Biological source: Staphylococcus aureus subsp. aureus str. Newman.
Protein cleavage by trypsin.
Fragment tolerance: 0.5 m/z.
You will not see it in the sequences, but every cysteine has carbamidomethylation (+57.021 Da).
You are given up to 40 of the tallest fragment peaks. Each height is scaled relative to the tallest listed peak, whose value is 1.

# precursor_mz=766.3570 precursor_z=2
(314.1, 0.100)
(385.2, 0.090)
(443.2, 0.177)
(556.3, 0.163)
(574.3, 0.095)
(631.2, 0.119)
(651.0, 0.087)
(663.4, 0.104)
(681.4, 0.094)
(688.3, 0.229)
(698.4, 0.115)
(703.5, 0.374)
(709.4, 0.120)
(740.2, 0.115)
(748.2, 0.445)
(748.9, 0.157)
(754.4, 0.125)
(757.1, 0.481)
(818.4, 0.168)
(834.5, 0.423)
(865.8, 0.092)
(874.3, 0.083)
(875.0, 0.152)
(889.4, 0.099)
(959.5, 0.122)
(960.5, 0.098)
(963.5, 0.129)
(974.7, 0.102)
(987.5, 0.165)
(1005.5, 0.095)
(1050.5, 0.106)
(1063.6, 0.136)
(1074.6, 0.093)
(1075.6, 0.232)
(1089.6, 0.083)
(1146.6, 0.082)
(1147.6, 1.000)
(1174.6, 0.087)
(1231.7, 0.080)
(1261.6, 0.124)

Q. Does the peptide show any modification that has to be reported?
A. Yes, as follows: a heavy SILAC label on R13.

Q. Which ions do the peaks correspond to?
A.
| m/z | ion |
|---|---|
| 314.1 | y2 |
| 443.2 | y3 |
| 556.3 | y4 |
| 703.5 | y5 |
| 834.5 | y6 |
| 963.5 | y7 |
| 1050.5 | y8 |
| 1147.6 | y9 |
| 574.3 | y9++ |
| 1261.6 | y10 |
| 688.3 | y11++ |
| 385.2 | b4 |
| 698.4 | b7 |
| 1089.6 | b10 |
| 681.4 | b7-NH3 |
| 959.5 | b9-NH3 |
| 757.1 | precursor-H2O++ |

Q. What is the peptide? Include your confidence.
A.
  GVNNPSEMFLEER(+10) | firm

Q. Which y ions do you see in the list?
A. y2, y3, y4, y5, y6, y7, y8, y9, y10 and y11.